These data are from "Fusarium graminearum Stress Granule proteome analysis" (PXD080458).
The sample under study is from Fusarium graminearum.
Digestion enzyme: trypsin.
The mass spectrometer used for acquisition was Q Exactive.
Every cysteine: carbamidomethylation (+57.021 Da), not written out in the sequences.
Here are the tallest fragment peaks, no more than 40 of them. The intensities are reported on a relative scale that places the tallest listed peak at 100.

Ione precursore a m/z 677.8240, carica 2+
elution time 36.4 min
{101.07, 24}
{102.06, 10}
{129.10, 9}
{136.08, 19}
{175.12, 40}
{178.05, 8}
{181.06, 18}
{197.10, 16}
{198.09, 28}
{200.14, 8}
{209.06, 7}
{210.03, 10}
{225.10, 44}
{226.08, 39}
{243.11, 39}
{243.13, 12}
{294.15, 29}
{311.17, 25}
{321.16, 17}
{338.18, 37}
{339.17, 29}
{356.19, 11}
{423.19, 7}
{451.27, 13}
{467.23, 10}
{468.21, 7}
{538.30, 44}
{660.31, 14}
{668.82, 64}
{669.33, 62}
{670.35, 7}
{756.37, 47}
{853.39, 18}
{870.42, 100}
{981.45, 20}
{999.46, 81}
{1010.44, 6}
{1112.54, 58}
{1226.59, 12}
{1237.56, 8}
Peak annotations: 101.07 a1, 102.06 immonium E, 136.08 immonium Y, 175.12 y1, 225.10 b2-H2O, 226.08 b2-NH3, 243.11 b2, 243.13 internal-LE, 321.16 y2-NH3, 338.18 y2, 339.17 b3-NH3, 356.19 b3, 451.27 y3, 467.23 b4-H2O, 468.21 b4-NH3, 538.30 y4, 668.82 p-H2O++, 756.37 y6, 853.39 y7-NH3, 870.42 y7, 981.45 y8-H2O, 999.46 y8, 1112.54 y9, 1226.59 y10
ID: QNLENSMSLYR, 99%
Modified residues: none
Formula: C56H91N17O20S
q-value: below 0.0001
Protein match: Succinate dehydrogenase [ubiquinone] iron-sulfur subunit, mitochondrial (SdhB, T1QD46)
Residues: 236-246
Neutral mass: 1353.633 Da